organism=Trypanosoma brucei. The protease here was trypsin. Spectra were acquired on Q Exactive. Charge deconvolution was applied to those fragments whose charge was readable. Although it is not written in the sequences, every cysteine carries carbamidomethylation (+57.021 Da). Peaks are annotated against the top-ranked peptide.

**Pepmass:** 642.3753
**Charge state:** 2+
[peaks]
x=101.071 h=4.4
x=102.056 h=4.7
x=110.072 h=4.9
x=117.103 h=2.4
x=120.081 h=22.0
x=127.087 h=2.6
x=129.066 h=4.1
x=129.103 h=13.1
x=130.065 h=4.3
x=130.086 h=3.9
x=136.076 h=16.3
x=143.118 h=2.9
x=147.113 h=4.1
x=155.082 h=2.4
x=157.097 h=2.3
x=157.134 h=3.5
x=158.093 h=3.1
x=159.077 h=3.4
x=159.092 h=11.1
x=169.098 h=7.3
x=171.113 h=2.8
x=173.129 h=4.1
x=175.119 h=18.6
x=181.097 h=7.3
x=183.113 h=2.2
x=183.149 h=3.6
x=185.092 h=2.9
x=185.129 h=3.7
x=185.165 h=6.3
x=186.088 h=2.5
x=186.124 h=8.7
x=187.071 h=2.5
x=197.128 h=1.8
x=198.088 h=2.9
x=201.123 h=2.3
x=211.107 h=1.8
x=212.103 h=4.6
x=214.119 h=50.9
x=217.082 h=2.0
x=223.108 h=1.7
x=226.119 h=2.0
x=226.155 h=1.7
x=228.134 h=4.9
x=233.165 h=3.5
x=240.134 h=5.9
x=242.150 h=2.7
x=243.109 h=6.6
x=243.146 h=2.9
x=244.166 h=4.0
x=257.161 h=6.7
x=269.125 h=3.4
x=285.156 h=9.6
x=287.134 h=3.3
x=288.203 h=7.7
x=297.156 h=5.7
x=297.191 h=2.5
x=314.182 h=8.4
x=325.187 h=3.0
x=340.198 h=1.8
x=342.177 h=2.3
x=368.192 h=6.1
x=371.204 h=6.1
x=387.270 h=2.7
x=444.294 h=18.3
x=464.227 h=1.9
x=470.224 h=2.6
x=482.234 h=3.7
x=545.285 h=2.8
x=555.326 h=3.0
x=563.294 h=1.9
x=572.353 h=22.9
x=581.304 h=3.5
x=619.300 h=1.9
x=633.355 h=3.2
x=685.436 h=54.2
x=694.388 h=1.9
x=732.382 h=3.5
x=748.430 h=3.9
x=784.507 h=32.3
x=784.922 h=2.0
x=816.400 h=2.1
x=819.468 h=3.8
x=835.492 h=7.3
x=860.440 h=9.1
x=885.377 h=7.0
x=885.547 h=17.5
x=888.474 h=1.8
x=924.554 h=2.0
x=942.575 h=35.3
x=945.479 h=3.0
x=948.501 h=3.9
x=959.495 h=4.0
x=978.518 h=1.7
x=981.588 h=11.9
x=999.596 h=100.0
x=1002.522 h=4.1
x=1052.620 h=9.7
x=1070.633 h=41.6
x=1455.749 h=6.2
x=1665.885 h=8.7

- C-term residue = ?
  Arginine, written R.

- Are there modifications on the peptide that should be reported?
  The answer is no.

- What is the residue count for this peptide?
  The peptide is 14 residues long.

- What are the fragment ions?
  y1 +R = 175.119 | y2 +L = 288.203 | y3 +V = 387.270 | y4 +G = 444.294 | y5 +Q = 572.353 | y6 +I = 685.436 | y7 +V = 784.507 | y8 +T = 885.547 | y9 +G = 942.575 | y10 +G = 999.596 | y11 +A = 1070.633 | b3 +GGV = 214.119 | b4 +A = 285.156 | b5 +G = 342.177 | y1-NH3 = 158.093 | y5-NH3 = 555.326 | y10-H2O = 981.588 | y11-H2O = 1052.620 | b7-H2O = 482.234 | b8-H2O = 581.304 | b9-H2O = 694.388 | a3 = 186.124 | a4 = 257.161 | a5 = 314.182 | internal AG = 129.066 | internal GV-CO = 129.103 | internal VA-CO = 143.118 | internal GV = 157.097 | internal GT = 159.077 | internal VA = 171.113 | internal TV-CO = 173.129 | internal TV-H2O = 183.113 | internal QG = 186.088 | internal TV = 201.123 | internal GVA = 228.134 | internal IQ = 242.150 | internal AGGT = 287.134 | imm(Q) = 101.071

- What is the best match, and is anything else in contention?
  * GGVAGGTVIQGVLR (99%)

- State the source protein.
  protein-synthesizing GTPase (Tb11.01.4830, Q382L1), residues 283 to 296.

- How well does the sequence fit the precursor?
  From the calculated m/z, 642.3751, an error of +0.2 ppm follows.